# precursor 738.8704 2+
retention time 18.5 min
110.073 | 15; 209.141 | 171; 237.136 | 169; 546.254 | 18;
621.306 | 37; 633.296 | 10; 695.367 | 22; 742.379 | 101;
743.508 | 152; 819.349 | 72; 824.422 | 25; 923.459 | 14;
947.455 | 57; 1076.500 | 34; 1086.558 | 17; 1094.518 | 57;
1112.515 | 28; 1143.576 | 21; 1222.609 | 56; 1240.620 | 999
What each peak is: nothing assigned
Plausible peptides: unidentified

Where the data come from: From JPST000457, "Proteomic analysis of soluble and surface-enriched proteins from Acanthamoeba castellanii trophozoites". The study profiles proteins of Acanthamoeba castellanii trophozoites to find candidates for immunodiagnosis and host infection. Soluble and surface-enriched protein fractions were separated by SDS-PAGE, and excised gel bands were analysed by LC-MS/MS. Recorded for this sample: organism: Acanthamoeba castellanii; material: trophozoite cells; method: SDS-PAGE gel bands, nanoESI LC-MS/MS. The protease here was trypsin.